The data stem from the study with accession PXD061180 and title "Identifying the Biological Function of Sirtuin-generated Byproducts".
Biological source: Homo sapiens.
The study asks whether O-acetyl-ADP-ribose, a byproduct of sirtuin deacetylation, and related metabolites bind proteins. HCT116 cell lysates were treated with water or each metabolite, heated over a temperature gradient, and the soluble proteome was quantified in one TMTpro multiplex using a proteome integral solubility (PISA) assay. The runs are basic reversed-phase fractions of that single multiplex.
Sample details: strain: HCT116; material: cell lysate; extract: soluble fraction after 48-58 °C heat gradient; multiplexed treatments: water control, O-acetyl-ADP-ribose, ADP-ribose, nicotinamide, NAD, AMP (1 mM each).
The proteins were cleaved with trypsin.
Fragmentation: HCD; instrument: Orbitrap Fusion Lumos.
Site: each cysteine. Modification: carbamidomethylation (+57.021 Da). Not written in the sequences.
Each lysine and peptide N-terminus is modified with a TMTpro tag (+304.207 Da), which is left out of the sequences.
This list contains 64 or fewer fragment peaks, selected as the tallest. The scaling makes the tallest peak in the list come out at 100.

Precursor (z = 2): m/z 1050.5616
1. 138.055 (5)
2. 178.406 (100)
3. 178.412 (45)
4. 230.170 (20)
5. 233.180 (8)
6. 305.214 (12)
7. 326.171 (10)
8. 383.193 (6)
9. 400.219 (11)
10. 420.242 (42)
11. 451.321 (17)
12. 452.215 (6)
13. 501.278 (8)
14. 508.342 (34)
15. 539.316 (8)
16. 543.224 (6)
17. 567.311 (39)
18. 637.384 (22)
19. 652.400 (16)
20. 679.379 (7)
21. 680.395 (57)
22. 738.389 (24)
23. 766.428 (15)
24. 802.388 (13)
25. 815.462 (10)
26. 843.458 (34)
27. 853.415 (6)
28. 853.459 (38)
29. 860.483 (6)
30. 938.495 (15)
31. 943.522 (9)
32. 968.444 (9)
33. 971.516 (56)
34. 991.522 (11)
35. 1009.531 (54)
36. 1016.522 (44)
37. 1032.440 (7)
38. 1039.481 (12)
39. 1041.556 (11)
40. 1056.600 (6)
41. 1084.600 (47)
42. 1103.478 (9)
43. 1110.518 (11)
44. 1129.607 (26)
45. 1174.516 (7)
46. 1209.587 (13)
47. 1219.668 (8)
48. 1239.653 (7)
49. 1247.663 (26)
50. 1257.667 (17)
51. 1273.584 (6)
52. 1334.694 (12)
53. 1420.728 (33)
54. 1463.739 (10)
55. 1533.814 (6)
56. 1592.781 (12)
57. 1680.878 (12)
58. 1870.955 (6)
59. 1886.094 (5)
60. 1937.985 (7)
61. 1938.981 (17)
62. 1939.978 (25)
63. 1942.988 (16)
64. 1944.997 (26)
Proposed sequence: DFIYQLYSEEGK (99%)
Modified residues: only the fixed ones | Molecular formula: C85[13C]14H148N16[15N]4O29 | Calculated monoisotopic mass: 2099.1072 Da | Matched intensity: 56% | From protein: ATP-dependent 6-phosphofructokinase, platelet type (PFKP, Q01813) | Measured neutral mass: 2099.109 Da | Order taken from the database: none
Peak annotations: y1 (451.321); y2 (508.342); y3 (637.384); y4 (766.428); y5 (853.459); y6 (1016.522); y7 (1129.607); y8 (1257.667); y9 (1420.728); y10 (1533.814); y11 (1680.878); b1 (420.242); b2 (567.311); b3 (680.395); b4 (843.458); b5 (971.516); b6 (1084.600); b7 (1247.663); b8 (1334.694); b9 (1463.739); b10 (1592.781); y8-H2O (1239.653); a2 (539.316); a3 (652.400); a4 (815.462); a5 (943.522); a6 (1056.600); a7 (1219.668); precursor-H2O^2 (1041.556); whole tag (305.214)